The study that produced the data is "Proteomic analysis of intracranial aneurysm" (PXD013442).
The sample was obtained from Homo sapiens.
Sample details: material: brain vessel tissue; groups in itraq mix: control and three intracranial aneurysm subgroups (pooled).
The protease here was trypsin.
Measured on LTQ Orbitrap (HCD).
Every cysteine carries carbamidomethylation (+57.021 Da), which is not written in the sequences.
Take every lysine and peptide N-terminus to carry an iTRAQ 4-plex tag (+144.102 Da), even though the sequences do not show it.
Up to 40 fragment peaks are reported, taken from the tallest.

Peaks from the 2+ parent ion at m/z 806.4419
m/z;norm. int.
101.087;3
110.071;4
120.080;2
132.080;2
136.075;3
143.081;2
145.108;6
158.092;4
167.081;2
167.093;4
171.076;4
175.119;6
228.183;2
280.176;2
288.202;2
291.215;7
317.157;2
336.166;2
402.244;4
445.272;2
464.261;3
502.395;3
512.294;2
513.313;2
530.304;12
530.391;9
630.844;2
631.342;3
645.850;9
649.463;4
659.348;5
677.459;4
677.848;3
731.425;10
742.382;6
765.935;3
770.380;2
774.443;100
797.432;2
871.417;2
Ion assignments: y1 +R at 175.119, y2 +L at 288.202, y3 +N at 402.244, y4 +Q at 530.304, y5 +E at 659.348, y9++ at 677.848, b2 +IK at 530.391, b3 +F at 677.459, y1-NH3 at 158.092, y4-H2O at 512.294, y6-CH4SO at 742.382, y9-CH4SO++ at 645.850, a2 at 502.395, a3 at 649.463, precursor-CH4SO++ at 774.443, precursor-H2O++ at 797.432, imm F at 120.080, intact tag at 145.108
Rank 1: IKFEM(+15.99)EQNLR
Confidence in the match: very high, 99%
Modifications: oxidation on M5
Molecular formula: C65[13C]6H118N18[15N]2O20S
Theoretical neutral mass: 1610.8694 Da
Mass error: -0.1 ppm
Matched intensity: 73%
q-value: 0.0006
From protein: Keratin, type I cytoskeletal 9 (KRT9, P35527)
Protein's organism: Homo sapiens
Order taken from the database: E4-M5